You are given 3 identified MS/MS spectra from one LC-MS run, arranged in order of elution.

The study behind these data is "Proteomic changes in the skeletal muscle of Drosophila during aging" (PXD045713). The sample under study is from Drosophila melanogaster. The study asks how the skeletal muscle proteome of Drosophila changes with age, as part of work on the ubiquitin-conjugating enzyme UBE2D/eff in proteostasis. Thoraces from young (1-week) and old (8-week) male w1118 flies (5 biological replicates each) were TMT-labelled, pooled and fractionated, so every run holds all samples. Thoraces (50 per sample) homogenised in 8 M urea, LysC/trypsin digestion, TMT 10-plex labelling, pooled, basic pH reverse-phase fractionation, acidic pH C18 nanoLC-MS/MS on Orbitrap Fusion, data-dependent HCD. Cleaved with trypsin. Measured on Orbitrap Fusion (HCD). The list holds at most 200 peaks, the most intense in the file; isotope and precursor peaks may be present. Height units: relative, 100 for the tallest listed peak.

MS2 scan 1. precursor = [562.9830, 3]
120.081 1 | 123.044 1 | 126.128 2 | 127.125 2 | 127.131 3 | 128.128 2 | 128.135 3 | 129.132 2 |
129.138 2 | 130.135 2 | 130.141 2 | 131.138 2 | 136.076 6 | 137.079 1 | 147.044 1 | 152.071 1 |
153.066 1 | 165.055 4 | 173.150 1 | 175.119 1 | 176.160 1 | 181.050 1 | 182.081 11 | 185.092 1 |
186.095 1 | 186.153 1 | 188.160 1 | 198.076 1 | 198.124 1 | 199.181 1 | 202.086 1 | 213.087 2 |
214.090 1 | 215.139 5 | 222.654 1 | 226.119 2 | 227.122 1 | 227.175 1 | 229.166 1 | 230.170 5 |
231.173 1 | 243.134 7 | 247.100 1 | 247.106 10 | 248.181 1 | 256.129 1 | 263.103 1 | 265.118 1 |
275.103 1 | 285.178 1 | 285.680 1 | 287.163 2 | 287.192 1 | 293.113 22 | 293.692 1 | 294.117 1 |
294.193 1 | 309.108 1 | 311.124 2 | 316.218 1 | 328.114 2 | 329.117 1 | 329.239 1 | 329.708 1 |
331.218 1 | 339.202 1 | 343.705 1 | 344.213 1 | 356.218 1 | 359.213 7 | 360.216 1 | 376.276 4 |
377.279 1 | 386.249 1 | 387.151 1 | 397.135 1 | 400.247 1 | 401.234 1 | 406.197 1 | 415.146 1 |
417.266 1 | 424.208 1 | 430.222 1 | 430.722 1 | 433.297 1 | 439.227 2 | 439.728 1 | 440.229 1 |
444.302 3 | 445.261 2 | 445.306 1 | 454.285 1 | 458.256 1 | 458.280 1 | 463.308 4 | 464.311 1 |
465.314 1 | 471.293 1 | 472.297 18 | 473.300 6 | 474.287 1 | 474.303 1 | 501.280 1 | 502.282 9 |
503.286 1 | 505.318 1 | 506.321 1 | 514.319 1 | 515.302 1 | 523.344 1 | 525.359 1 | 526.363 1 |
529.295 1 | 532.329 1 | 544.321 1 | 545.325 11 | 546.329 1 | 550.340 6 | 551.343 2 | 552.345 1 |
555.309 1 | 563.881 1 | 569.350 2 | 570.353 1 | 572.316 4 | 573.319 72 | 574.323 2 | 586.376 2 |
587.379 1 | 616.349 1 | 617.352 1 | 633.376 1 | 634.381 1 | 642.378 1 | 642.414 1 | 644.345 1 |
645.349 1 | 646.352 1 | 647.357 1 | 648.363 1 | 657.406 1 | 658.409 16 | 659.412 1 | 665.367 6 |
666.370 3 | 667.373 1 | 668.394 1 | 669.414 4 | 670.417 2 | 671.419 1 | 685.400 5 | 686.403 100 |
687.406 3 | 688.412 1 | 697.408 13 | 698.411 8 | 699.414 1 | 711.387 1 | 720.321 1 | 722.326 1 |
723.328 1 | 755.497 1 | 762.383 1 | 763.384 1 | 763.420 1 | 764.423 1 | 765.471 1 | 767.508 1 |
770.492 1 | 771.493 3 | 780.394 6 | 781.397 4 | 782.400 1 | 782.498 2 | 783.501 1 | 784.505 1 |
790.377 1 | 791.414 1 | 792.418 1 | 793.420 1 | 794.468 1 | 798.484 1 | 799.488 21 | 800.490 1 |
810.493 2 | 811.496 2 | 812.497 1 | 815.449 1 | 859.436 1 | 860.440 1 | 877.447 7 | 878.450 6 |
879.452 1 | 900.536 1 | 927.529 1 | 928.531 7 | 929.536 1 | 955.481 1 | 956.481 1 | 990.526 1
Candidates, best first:
1) [+229.1629]-EIPQLPDDSSK[+229.1629] (secure, 99%)
Calculated monoisotopic mass: 1685.9242 Da
Share of listed intensity explained: 30%
Observed mass: 1685.927 Da
Order taken from the database: none
Labelled peaks: y1 = 376.276, y2 = 463.308, y3 = 550.340, y4 = 665.367, y5 = 780.394, y6 = 877.447, y6++ = 439.227, y7 = 990.526, b1 = 359.213, b2 = 472.297, b3 = 569.350, b4 = 697.408, b5 = 810.493, y3-H2O = 532.329, y4-H2O = 647.357, y5-H2O = 762.383, y6-H2O = 859.436, y6-H2O++ = 430.222, b2-H2O = 454.285, a1 = 331.218, a2 = 444.302, a4 = 669.414, a5 = 782.498, whole tag = 230.170, reporter = 126.128, reporter = 127.125, reporter = 127.131, reporter = 128.128, reporter = 128.135, reporter = 129.132, reporter = 129.138, reporter = 130.135, reporter = 130.141, reporter = 131.138, whole tag isotope = 231.173, b1 isotope = 360.216, y1 isotope = 377.279, y6-H2O++ isotope = 430.722, y6++ isotope = 439.728, y6++ 2nd isotope = 440.229, a2 isotope = 445.306, y2 isotope = 464.311, y2 2nd isotope = 465.314, b2 isotope = 473.300, b2 2nd isotope = 474.303, y3 isotope = 551.343, y3 2nd isotope = 552.345, b3 isotope = 570.353, y4-H2O isotope = 648.363, y4 isotope = 666.370, y4 2nd isotope = 667.373, a4 isotope = 670.417, a4 2nd isotope = 671.419, b4 isotope = 698.411, b4 2nd isotope = 699.414, y5-H2O isotope = 763.384, y5 isotope = 781.397, y5 2nd isotope = 782.400, a5 isotope = 783.501, a5 2nd isotope = 784.505, b5 isotope = 811.496, b5 2nd isotope = 812.497, y6-H2O isotope = 860.440, y6 isotope = 878.450, y6 2nd isotope = 879.452

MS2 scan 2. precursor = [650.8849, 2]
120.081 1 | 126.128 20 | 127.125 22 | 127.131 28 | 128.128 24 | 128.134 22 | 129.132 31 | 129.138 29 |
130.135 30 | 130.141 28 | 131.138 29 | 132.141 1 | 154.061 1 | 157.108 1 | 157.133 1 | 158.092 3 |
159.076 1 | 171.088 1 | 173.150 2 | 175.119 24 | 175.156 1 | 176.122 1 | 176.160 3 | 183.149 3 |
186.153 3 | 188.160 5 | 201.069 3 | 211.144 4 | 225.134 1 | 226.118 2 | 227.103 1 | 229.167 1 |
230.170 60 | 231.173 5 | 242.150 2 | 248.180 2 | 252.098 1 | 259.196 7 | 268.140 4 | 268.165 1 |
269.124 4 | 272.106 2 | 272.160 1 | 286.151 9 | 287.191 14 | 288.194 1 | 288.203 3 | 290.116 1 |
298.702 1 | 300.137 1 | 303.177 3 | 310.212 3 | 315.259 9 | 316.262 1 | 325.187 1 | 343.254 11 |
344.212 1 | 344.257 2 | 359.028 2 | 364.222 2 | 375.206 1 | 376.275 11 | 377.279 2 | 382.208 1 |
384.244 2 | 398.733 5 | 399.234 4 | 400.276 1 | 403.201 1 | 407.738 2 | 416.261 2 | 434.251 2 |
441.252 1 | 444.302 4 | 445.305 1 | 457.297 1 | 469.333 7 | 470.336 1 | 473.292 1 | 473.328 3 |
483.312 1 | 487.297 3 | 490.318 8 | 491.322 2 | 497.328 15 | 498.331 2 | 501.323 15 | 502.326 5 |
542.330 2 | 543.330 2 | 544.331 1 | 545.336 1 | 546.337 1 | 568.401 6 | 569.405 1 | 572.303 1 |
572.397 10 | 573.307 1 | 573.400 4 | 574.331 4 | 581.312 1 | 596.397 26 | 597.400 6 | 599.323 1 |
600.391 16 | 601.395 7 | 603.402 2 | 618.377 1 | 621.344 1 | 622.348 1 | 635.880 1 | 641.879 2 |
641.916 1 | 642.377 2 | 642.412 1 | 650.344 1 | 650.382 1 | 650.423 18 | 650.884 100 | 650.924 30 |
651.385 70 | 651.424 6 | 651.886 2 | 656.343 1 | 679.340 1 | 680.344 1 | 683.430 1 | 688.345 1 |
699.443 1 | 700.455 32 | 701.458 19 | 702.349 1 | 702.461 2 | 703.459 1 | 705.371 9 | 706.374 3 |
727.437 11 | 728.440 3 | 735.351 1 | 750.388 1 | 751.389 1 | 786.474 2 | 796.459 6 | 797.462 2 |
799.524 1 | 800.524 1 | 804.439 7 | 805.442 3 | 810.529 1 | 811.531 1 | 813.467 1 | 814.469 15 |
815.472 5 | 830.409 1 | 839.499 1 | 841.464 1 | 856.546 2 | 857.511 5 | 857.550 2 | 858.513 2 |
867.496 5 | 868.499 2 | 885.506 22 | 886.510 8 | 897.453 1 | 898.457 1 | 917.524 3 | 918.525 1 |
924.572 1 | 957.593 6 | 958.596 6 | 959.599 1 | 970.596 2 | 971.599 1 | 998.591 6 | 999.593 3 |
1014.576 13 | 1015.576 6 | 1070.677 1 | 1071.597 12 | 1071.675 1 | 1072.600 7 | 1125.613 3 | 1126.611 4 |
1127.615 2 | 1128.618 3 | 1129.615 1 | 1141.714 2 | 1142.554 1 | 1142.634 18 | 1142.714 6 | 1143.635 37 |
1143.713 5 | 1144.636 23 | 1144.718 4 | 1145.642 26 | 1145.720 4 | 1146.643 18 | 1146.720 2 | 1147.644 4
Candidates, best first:
1) [+229.1629]-GPLVMSAIQR (secure, 99%)
Calculated monoisotopic mass: 1299.7536 Da
Share of listed intensity explained: 60%
Observed mass: 1299.755 Da
Order taken from the database: none
Labelled peaks: y1 = 175.119, y2 = 303.177, y3 = 416.261, y4 = 487.297, y5 = 574.331, y6 = 705.371, y7 = 804.439, y8 = 917.524, y9 = 1014.576, b1 = 287.191, b2 = 384.244, b3 = 497.328, b4 = 596.397, b5 = 727.437, b6 = 814.469, b7 = 885.506, b8 = 998.591, y1-H2O = 157.108, y1-NH3 = 158.092, y2-NH3 = 286.151, y6-NH3 = 688.345, b6-H2O = 796.459, b7-H2O = 867.496, a1 = 259.196, a3 = 469.333, a4 = 568.401, a5 = 699.443, a6 = 786.474, a7 = 857.511, a8 = 970.596, precursor-H2O++ = 641.879, precursor++ = 650.884, internal-MSA-H2O = 272.106, internal-SAI = 272.160, internal-MSA = 290.116, internal-PLV = 310.212, internal-MSAI = 403.201, internal-PLVM = 441.252, internal-PLVMSA = 599.323, whole tag = 230.170, reporter = 126.128, reporter = 127.125, reporter = 127.131, reporter = 128.128, reporter = 128.134, reporter = 129.132, reporter = 129.138, reporter = 130.135, reporter = 130.141, reporter = 131.138, reporter isotope = 132.141, y1 isotope = 176.122, whole tag isotope = 231.173, b1 isotope = 288.194, a3 isotope = 470.336, b3 isotope = 498.331, a4 isotope = 569.405, b4 isotope = 597.400, precursor-H2O++ isotope = 642.377, precursor++ isotope = 651.385, precursor++ 2nd isotope = 651.886, y6 isotope = 706.374, b5 isotope = 728.440, b6-H2O isotope = 797.462, y7 isotope = 805.442, b6 isotope = 815.472, a7 isotope = 858.513, b7-H2O isotope = 868.499, b7 isotope = 886.510, y8 isotope = 918.525, a8 isotope = 971.599, b8 isotope = 999.593, y9 isotope = 1015.576
Another precursor seems to contribute: [+229.1629]-ITGVPLNK[+229.1629], charge 2, m/z 650.42; its peaks: y1 = 376.275, b2 = 444.302, y2 = 490.318, b3 = 501.323, b4 = 600.391, y3 = 603.402, y4 = 700.455, y5 = 799.524, b6 = 810.529, y6 = 856.546, b7 = 924.572, y7 = 957.593

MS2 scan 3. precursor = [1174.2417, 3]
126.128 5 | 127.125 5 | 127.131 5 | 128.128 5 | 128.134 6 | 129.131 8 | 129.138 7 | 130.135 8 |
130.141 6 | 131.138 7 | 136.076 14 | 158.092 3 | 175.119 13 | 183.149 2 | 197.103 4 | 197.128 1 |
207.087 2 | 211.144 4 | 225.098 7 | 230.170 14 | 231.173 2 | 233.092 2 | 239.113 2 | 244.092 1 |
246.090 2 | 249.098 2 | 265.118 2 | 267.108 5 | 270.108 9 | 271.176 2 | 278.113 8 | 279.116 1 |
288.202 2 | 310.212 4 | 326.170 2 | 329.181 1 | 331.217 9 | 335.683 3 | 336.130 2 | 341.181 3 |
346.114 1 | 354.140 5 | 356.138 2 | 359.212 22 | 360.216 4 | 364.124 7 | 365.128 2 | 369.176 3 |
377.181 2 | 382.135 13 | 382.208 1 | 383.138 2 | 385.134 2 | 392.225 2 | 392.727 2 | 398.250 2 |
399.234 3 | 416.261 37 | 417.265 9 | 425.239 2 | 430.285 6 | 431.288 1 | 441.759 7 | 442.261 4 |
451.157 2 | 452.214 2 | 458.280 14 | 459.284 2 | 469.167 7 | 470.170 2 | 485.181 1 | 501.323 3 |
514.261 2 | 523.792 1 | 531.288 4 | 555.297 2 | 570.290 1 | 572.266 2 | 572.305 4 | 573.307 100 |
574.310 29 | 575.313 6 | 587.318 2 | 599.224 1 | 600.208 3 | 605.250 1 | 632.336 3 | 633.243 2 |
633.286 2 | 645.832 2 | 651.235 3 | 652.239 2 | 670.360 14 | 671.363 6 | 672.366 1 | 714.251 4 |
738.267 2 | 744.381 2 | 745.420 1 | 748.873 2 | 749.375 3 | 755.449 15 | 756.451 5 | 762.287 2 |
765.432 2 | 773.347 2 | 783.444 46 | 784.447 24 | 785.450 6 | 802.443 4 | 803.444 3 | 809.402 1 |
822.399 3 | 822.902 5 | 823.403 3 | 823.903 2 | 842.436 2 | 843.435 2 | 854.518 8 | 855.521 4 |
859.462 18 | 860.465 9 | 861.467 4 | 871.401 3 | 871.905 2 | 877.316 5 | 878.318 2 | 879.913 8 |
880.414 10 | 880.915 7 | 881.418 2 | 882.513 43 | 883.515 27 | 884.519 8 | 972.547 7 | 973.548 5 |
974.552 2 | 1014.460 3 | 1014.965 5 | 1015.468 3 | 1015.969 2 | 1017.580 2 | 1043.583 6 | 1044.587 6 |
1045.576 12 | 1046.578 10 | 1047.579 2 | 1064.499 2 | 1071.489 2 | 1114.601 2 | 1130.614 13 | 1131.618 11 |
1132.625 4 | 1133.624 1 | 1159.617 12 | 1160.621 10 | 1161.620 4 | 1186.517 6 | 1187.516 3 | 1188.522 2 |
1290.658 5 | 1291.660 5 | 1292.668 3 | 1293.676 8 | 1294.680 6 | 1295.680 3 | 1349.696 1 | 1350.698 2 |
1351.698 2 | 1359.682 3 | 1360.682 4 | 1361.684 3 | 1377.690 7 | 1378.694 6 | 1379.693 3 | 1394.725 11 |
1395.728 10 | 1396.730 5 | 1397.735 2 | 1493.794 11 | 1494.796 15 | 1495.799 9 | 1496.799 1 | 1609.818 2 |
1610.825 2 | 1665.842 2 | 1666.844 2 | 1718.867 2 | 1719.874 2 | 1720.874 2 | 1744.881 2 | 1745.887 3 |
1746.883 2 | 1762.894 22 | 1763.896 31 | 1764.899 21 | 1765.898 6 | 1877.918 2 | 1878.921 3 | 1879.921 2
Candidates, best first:
1) [+229.1629]-EVDPLVYNMSHEDPGDVTYSAIGGLTDQIR (secure, 99%)
Calculated monoisotopic mass: 3519.7031 Da
Share of listed intensity explained: 92%
Observed mass: 3519.703 Da
Order taken from the database: H11-E12, G15-D16
Labelled peaks: y1 = 175.119, y2 = 288.202, y3 = 416.261, y4 = 531.288, y5 = 632.336, y6 = 745.420, y7 = 802.443, y8 = 859.462, y9 = 972.547, y10 = 1043.583, y11 = 1130.614, y12 = 1293.676, y13 = 1394.725, y14 = 1493.794, y16 = 1665.842, y17 = 1762.894, y18 = 1877.918, b1 = 359.212, b2 = 458.280, b3 = 573.307, b4 = 670.360, b5 = 783.444, b6 = 882.513, b7 = 1045.576, b8 = 1159.617, b9 = 1290.658, b10 = 1377.690, b12++ = 822.399, b13++ = 879.913, b16++ = 1014.460, y1-NH3 = 158.092, y2-NH3 = 271.176, y3-H2O = 398.250, y3-NH3 = 399.234, y4-NH3 = 514.261, y8-NH3 = 842.436, y17-H2O = 1744.881, b3-H2O = 555.297, b5-H2O = 765.432, b10-H2O = 1359.682, b11-H2O++ = 748.873, b13-NH3++ = 871.401, a1 = 331.217, a2 = 430.285, a5 = 755.449, a6 = 854.518, a7 = 1017.580, a8 = 1131.618, a10 = 1349.696, internal-PL-CO = 183.149, internal-SH-CO = 197.103, internal-SH-H2O = 207.087, internal-PL = 211.144, internal-SH = 225.098, internal-HE-CO = 239.113, internal-DQ = 244.092, internal-NM = 246.090, internal-HE-H2O = 249.098, internal-TY = 265.118, internal-HE = 267.108, internal-DPG = 270.108, internal-YN = 278.113, internal-PLV = 310.212, internal-DPL = 326.170, internal-SAIG = 329.181, internal-SHE-H2O = 336.130, internal-SHE = 354.140, internal-MSH = 356.138, internal-HED-H2O = 364.124, internal-PGDV = 369.176, internal-VYN = 377.181, internal-HED = 382.135, internal-DPGD = 385.134, internal-VDPL = 425.239, internal-SHED = 469.167, internal-MSHE = 485.181, internal-PLVYN = 587.318, internal-PGDVTY = 633.286, immonium Y = 136.076, whole tag = 230.170, reporter = 126.128, reporter = 127.125, reporter = 127.131, reporter = 128.128, reporter = 128.134, reporter = 129.131, reporter = 129.138, reporter = 130.135, reporter = 130.141, reporter = 131.138, whole tag isotope = 231.173, internal-YN isotope = 279.116, b1 isotope = 360.216, internal-HED-H2O isotope = 365.128, internal-HED isotope = 383.138, y3 isotope = 417.265, a2 isotope = 431.288, b2 isotope = 459.284, internal-SHED isotope = 470.170, b3 isotope = 574.310, b3 2nd isotope = 575.313, b4 isotope = 671.363, b4 2nd isotope = 672.366, a5 isotope = 756.451, b5 isotope = 784.447, b5 2nd isotope = 785.450, y7 isotope = 803.444, b12++ isotope = 822.902, b12++ 2nd isotope = 823.403, b12++ 3rd isotope = 823.903, y8-NH3 isotope = 843.435, a6 isotope = 855.521, y8 isotope = 860.465, y8 2nd isotope = 861.467, b13-NH3++ isotope = 871.905, b13++ isotope = 880.414, b13++ 2nd isotope = 880.915, b13++ 3rd isotope = 881.418, b6 isotope = 883.515, b6 2nd isotope = 884.519, y9 isotope = 973.548, y9 2nd isotope = 974.552, b16++ isotope = 1014.965, b16++ 2nd isotope = 1015.468, b16++ 3rd isotope = 1015.969, y10 isotope = 1044.587, b7 isotope = 1046.578, b7 2nd isotope = 1047.579, a8 isotope = 1132.625, a8 2nd isotope = 1133.624, b8 isotope = 1160.621, b8 2nd isotope = 1161.620, b9 isotope = 1291.660, b9 2nd isotope = 1292.668, y12 isotope = 1294.680, y12 2nd isotope = 1295.680, a10 isotope = 1350.698, a10 2nd isotope = 1351.698, b10-H2O isotope = 1360.682, b10-H2O 2nd isotope = 1361.684, b10 isotope = 1378.694, b10 2nd isotope = 1379.693, y13 isotope = 1395.728, y13 2nd isotope = 1396.730, y13 3rd isotope = 1397.735, y14 isotope = 1494.796, y14 2nd isotope = 1495.799, y14 3rd isotope = 1496.799, y16 isotope = 1666.844, y17-H2O isotope = 1745.887, y17-H2O 2nd isotope = 1746.883, y17 isotope = 1763.896, y17 2nd isotope = 1764.899, y17 3rd isotope = 1765.898, y18 isotope = 1878.921, y18 2nd isotope = 1879.921